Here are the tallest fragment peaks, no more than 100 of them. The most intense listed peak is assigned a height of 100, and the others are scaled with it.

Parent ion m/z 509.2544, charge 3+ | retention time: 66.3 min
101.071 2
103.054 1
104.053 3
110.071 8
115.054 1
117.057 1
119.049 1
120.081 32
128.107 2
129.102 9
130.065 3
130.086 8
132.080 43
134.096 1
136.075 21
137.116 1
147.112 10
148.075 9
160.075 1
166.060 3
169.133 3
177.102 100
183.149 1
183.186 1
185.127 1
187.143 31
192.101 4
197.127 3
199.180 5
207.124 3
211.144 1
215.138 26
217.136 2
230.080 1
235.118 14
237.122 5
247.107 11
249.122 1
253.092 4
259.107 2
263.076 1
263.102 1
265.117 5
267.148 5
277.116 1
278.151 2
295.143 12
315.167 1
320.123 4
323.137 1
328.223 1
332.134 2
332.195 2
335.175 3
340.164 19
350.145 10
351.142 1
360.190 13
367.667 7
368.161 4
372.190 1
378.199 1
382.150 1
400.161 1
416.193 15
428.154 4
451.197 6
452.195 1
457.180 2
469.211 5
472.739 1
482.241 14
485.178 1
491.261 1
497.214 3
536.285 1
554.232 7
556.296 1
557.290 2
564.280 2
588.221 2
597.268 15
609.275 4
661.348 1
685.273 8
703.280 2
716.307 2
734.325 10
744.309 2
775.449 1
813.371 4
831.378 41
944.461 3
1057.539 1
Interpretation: [+57.0215]-FYTLIPHDFGMK
Chance of being right: 0.70
Neutral mass: 1524.741 Da
Peak assignments: 104.053 -> imm M, 110.071 -> imm H, 120.081 -> imm F, 129.102 -> y1-H2O, 130.086 -> y1-NH3, 136.075 -> imm Y, 147.112 -> y1, 177.102 -> a1, 183.149 -> int(IP-CO), 187.143 -> int(TL-CO), 197.127 -> int(TL-H2O), 207.124 -> int(PH-CO), 211.144 -> int(IP), 215.138 -> int(TL), 235.118 -> int(PH), 237.122 -> int(YT-CO), 247.107 -> int(YT-H2O), 253.092 -> int(HD), 263.102 -> int(DF), 265.117 -> int(YT), 278.151 -> y2, 320.123 -> int(DFG), 328.223 -> int(TLI), 335.175 -> y3, 340.164 -> a2, 350.145 -> b2-H2O, 360.190 -> int(YTL-H2O), 367.667 -> y6++, 368.161 -> b2, 378.199 -> int(YTL), 400.161 -> int(HDF), 416.193 -> y7++, 451.197 -> b3-H2O, 457.180 -> int(HDFG), 469.211 -> b3, 472.739 -> y8++, 482.241 -> y4, 497.214 -> int(PHDF), 554.232 -> int(PHDFG), 564.280 -> b4-H2O, 597.268 -> y5, 685.273 -> int(PHDFGM), 734.325 -> y6, 813.371 -> y7-H2O, 831.378 -> y7, 944.461 -> y8, 1057.539 -> y9

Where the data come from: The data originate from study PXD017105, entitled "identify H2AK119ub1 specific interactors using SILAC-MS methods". Sample source (organism): Homo sapiens. Recorded for this sample: strain: HEK293T; material: nuclear extract pull-down; extract: mononucleosome pull-down, in-gel digest; bait: H2AK119ub1 mononucleosome and unmodified H2A mononucleosome mixed. The protease here was trypsin. Fragmentation: HCD; instrument: Q Exactive.